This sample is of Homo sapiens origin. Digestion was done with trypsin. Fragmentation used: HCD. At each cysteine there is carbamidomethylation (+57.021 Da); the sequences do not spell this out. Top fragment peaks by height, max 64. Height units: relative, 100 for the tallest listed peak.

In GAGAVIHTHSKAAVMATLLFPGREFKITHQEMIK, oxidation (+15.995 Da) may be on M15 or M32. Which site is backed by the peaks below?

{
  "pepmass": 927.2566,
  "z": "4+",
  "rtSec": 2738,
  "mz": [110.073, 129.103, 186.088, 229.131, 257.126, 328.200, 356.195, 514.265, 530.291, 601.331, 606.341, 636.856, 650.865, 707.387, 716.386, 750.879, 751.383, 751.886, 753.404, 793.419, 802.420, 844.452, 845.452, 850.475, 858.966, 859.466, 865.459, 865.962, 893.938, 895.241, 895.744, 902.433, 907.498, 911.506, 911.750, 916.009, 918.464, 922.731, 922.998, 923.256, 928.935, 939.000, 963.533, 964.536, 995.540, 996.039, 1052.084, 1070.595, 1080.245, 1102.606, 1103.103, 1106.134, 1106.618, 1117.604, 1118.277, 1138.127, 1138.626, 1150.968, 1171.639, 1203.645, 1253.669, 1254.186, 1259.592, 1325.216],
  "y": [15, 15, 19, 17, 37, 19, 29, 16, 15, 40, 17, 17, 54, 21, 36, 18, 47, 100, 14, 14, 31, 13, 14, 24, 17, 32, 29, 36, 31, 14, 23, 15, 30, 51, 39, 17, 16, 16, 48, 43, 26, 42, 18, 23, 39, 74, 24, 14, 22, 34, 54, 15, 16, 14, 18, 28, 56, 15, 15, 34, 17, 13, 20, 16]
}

The modification must be on M32, not on M15, to fit y15 2+ at 939.000, y16 2+ at 995.540 and y18 2+ at 1102.606. The peptide is GAGAVIHTHSKAAVMATLLFPGREFKITHQEM[+15.9949]IK, with the modification on M32.

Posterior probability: 0.99
Interpreted peaks:
y16 2+ M+1	996.039
y19 2+ M+1	1138.626
y18 2+ M+1	1103.103
b14 2+	650.865
prec-NH3 4+	922.998
prec-NH3 4+ M+1	923.256
y15 2+	939.000
b13 2+	601.331
y16 2+	995.540
b4	257.126
y14 2+ M+1	865.962
b15 2+	716.386
y20 2+	1203.645
y18 2+	1102.606
y22 3+	859.466
b17 2+	802.420
b5	356.195
y14 2+	865.459
y19 2+	1138.127
y17 2+	1052.084
b8	707.387
b3	186.088
a5	328.200
b7	606.341
b18 2+	858.966
a4	229.131
y20-CH4SO 2+	1171.639
b11 2+	530.291
immonium H	110.073
y1-H2O	129.103
b9 M+1	845.452
b17-H2O 2+	793.419
y32 4+	895.241
y29 3+	1117.604
b9	844.452